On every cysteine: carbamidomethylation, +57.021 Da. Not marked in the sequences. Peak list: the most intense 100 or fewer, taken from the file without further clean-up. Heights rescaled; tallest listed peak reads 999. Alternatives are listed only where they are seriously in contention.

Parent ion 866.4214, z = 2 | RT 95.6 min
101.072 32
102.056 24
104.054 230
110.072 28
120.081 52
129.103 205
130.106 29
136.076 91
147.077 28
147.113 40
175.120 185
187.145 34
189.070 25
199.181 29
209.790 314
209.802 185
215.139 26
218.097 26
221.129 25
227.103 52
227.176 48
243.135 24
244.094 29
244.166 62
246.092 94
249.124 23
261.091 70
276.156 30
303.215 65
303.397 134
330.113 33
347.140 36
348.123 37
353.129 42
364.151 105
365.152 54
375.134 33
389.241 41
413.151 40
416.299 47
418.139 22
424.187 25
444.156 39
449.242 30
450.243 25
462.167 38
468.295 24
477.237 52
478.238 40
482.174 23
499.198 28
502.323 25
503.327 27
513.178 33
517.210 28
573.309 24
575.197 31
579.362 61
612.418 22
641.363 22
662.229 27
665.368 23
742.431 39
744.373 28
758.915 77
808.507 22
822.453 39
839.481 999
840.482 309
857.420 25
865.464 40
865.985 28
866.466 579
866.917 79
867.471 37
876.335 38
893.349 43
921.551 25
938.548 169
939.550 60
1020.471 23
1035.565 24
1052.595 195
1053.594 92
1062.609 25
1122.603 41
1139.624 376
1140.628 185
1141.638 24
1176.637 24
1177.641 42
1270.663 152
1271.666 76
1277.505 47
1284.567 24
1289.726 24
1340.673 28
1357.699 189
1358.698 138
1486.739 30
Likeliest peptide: GGMESMSNVPYYLKR
Assignment confidence: almost certain, 99%
Mods: none
Formula: C75H118N20O23S2
Calculated monoisotopic mass: 1730.8120 Da
Mass error: +9.4 ppm
Explained intensity: 57%
Bonds covered: 12 of 14
Protein's organism: Drosophila melanogaster
Neutral mass: 1730.828 Da
Specificity: one end was not made by the enzyme
Stretches of unproven order: G1-M3
Ions assigned: 102.056 imm. E | 104.054 imm. M | 136.076 imm. Y | 175.120 y1 | 189.070 internal GM | 218.097 a3 | 246.092 b3 | 261.091 internal ME | 303.215 y2 | 330.113 internal MES-H2O | 347.140 a4 | 348.123 internal MES | 375.134 b4 | 416.299 y3 | 424.187 internal PYY | 444.156 b5-H2O | 462.167 b5 | 575.197 b6-H2O | 579.362 y4 | 662.229 b7-H2O | 665.368 internal PYYLK | 742.431 y5 | 822.453 y6-NH3 | 839.481 y6 | 840.482 y6 isotope | 893.349 b9 | 938.548 y7 | 939.550 y7 isotope | 1035.565 y8-NH3 | 1052.595 y8 | 1053.594 y8 isotope | 1122.603 y9-NH3 | 1139.624 y9 | 1140.628 y9 isotope | 1141.638 y9 2nd isotope | 1270.663 y10 | 1271.666 y10 isotope | 1340.673 y11-NH3 | 1357.699 y11 | 1358.698 y11 isotope | 1486.739 y12

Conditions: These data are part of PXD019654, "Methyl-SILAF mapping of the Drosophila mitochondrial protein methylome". The biological material was derived from Drosophila melanogaster. The proteins had been digested by trypsin. Method used for fragmentation: HCD.